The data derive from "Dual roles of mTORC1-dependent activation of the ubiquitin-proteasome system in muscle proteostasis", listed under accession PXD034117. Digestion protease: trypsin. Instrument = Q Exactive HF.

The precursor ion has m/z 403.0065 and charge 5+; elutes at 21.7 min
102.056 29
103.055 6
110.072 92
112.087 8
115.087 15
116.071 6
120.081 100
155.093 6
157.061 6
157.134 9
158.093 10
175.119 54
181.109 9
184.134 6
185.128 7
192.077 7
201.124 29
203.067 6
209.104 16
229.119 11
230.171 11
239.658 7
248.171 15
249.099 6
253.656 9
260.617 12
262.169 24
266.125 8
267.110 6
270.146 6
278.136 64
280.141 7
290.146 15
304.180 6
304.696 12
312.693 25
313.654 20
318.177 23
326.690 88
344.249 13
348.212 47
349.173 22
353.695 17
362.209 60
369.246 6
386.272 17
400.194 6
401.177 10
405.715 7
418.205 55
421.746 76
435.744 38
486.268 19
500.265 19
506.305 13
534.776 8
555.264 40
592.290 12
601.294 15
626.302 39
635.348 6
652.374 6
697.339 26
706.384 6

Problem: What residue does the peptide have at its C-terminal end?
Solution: It is arginine (R).

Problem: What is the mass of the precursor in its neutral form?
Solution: By the relation M = (m/z − 1.00728) × 5, M is 2009.996 Da.

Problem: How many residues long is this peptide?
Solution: A total of 15 residues.

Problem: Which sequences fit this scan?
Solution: [TMT6plex]-RHEAFESDLAAHQDR (high, 99%)

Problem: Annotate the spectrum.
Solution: 175.119: y1, 290.146: y2, 418.205: y3, 555.264: y4, 278.136: y4^2+, 626.302: y5, 313.654: y5^2+, 697.339: y6, 349.173: y6^2+, 405.715: y7^2+, 386.272: b1, 262.169: b2^2+, 652.374: b3, 326.690: b3^2+, 362.209: b4^2+, 435.744: b5^2+, 500.265: b6^2+, 601.294: b8^2+, 158.093: y1-NH3, 400.194: y3-H2O, 401.177: y3-NH3, 506.305: b2-NH3, 253.656: b2-NH3^2+, 635.348: b3-NH3, 318.177: b3-NH3^2+, 706.384: b4-NH3, 353.695: b4-NH3^2+, 534.776: b7-H2O^2+, 592.290: b8-H2O^2+, 157.134: internal-LA-CO, 181.109: internal-AH-CO, 185.128: internal-LA, 201.124: internal-DL-CO, 203.067: internal-SD, 209.104: internal-AH, 229.119: internal-DL, 249.099: internal-HE-H2O, 266.125: internal-HQ, 267.110: internal-HE, 280.141: internal-AAH, 102.056: immonium E, 110.072: immonium H, 112.087: immonium R-NH3, 120.081: immonium F, 230.171: intact tag